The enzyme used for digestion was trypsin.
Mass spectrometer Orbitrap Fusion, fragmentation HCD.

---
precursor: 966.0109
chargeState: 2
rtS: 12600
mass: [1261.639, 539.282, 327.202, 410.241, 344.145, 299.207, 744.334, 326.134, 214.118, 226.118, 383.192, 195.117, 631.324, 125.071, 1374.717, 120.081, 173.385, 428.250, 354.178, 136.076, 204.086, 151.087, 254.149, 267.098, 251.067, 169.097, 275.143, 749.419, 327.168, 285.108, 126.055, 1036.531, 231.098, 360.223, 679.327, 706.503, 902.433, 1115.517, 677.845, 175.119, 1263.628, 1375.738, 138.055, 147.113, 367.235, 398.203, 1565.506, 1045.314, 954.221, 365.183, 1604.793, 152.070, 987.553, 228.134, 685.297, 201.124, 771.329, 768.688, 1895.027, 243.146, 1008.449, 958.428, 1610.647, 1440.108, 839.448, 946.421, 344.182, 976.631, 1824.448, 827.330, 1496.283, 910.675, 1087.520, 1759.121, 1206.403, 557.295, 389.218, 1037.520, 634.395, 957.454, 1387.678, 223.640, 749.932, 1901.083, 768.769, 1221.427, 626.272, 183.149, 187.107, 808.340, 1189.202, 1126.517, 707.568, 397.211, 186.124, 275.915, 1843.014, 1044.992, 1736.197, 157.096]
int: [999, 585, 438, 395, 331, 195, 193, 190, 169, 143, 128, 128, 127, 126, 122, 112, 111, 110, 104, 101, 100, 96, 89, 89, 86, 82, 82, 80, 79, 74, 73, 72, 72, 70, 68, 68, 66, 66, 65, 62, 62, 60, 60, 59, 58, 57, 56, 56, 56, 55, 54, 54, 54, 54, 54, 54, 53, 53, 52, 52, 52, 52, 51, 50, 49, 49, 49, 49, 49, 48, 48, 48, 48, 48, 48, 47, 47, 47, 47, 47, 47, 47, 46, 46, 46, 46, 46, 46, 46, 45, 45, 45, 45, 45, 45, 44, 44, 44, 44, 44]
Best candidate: (+43.01)-LGITEIPQTADEFIAAAK [0.90]
PTMs: carbamylation on the N-terminus | Chemical formula: C86H139N21O29 | Theoretical neutral mass: 1930.0048 Da | Intensity explained: 44% | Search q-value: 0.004 | Order not fixed by the main ion series: P7-Q8, T9-D11, E12-I14
Peaks accounted for:
imm(F): 120.081
y1: 147.113
b1: 157.096
a2: 186.124
y2-NH3: 201.124
b2: 214.118
internal PQ: 226.118
internal TE: 231.098
a3: 299.207
internal PQT: 327.168
b3: 327.202
internal ITE: 344.182
y4: 360.223
internal PQTA: 398.203
b4-H2O: 410.241
b4: 428.250
b5-H2O: 539.282
b5: 557.295
y12++: 631.324
y7: 749.419
y10: 1036.531
y12: 1261.639
y13: 1374.717